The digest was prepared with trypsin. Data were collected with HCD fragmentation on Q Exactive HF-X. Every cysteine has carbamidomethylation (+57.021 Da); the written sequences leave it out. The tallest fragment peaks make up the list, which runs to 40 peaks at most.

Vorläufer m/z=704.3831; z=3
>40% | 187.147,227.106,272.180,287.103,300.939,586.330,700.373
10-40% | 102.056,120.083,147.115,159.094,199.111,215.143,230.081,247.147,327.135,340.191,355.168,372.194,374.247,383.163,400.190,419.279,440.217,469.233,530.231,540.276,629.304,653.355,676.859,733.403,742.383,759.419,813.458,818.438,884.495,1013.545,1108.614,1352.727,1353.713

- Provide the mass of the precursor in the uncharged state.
  With 1.00728 as the proton mass, (m/z − 1.00728) × 3 = 2110.127 Da.

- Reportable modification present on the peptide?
  No, there is none to report.

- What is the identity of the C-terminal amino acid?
  The residue is lysine (K).

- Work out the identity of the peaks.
  102.06 = immonium E; 120.08 = immonium F; 147.12 = y1; 199.11 = int PE-CO; 227.11 = int PE; 230.08 = b2; 247.15 = int FV; 287.10 = b3; 327.14 = int NPD; 340.19 = int LPE; 372.19 = a4; 374.25 = y3; 383.16 = b4-NH3; 400.19 = b4; 440.22 = int LNPD; 469.23 = int PELE; 530.23 = b5-NH3; 540.28 = int PELEA; 586.33 = y5; 629.30 = b6-NH3; 676.86 = y12²⁺; 700.37 = y6; 733.40 = y13²⁺; 742.38 = b7-NH3; 759.42 = b7; 813.46 = y7; 884.50 = y8; 1013.55 = y9; 1108.61 = y10-H2O; 1352.73 = y12

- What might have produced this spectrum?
  DNGLFVLPELEALNPDNLK (confidence 99%)

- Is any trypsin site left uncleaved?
  None were missed.

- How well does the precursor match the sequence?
  With a calculated m/z of 704.3722, the error comes to +15.5 ppm.

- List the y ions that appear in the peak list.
  y1, y3, y5, y6, y7, y8, y9, y12 and y13.

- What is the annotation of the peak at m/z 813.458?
  The m/z 813.458 peak is y7, meaning the last 7 residues (LNPDNLK), charge 1+.